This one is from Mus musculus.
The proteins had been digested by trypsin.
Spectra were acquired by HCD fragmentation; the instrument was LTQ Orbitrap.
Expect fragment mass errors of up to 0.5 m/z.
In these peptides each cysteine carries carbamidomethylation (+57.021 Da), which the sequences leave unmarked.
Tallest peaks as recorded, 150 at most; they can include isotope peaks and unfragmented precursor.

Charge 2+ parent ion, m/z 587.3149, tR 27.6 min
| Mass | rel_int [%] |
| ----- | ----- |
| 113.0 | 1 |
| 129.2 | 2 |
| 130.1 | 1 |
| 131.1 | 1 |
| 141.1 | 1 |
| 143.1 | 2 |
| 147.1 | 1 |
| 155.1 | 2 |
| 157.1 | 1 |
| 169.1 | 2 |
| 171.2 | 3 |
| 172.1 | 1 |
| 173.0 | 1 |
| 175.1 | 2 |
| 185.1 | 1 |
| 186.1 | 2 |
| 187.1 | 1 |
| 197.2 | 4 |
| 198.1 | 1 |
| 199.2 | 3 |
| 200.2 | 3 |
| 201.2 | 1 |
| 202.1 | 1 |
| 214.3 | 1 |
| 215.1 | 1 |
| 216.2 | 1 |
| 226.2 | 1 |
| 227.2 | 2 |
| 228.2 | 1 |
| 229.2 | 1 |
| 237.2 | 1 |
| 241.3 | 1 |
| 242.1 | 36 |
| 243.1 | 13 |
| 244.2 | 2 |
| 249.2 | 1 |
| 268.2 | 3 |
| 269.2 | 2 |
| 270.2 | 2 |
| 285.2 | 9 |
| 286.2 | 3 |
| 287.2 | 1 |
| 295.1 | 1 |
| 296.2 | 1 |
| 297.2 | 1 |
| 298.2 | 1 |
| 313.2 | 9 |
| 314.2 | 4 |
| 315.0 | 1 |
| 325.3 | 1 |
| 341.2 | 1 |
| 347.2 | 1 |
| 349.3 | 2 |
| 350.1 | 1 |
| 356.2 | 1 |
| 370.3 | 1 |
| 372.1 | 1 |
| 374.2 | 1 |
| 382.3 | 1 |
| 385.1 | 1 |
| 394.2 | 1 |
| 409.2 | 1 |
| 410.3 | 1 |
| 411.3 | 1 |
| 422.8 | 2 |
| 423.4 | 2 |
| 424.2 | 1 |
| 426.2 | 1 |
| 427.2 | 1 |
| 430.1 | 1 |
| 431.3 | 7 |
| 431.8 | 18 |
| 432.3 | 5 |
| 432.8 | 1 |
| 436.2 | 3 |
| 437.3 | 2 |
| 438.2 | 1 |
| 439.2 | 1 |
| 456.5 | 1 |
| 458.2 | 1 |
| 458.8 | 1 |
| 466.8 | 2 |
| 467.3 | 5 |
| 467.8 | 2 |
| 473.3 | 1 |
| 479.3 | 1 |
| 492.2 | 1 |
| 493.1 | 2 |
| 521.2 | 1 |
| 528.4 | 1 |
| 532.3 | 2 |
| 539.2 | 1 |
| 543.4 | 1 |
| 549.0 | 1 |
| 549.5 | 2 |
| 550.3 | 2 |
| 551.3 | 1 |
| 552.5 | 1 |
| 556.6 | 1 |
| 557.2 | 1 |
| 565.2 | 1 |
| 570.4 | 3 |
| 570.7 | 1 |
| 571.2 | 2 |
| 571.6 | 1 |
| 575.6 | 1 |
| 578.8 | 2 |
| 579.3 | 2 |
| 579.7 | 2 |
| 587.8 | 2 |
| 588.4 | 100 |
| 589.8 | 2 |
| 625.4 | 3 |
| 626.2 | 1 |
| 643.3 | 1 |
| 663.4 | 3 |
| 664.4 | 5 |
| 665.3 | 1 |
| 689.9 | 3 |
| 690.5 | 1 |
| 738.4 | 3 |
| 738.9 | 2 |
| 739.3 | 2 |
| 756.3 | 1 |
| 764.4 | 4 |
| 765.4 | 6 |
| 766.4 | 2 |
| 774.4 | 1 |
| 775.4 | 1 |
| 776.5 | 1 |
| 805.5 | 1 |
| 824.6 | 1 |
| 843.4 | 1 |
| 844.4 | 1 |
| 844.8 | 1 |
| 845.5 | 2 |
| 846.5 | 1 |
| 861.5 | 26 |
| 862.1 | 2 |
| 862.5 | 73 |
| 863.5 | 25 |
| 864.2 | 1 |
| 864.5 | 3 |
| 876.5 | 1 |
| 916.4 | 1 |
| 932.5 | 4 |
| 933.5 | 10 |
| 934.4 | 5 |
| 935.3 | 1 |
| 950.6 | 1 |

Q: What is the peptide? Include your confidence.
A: AGLAPTNLSSSR
Reliability: firm
Other candidates: none

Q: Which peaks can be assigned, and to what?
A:
ion	m/z
b2	129.2
y1	175.1
b3	242.1
a4	285.2
b4	313.2
y3	349.3
y3+i	350.1
y8^2	431.3
y4	436.2
y5-NH3	532.3
b7	625.4
y6	663.4
b8	738.4
y7	764.4
y8	861.5
y9	932.5

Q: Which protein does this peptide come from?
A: Serine/arginine repetitive matrix protein 2 (Srrm2, Q8BTI8), residues 2312 to 2323.

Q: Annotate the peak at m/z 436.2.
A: The signal at m/z 436.2 corresponds to y4, namely the last 4 residues (SSSR), charge 1+.

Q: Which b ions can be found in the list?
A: b2, b3, b4, b7 and b8.

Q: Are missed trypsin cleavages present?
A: No.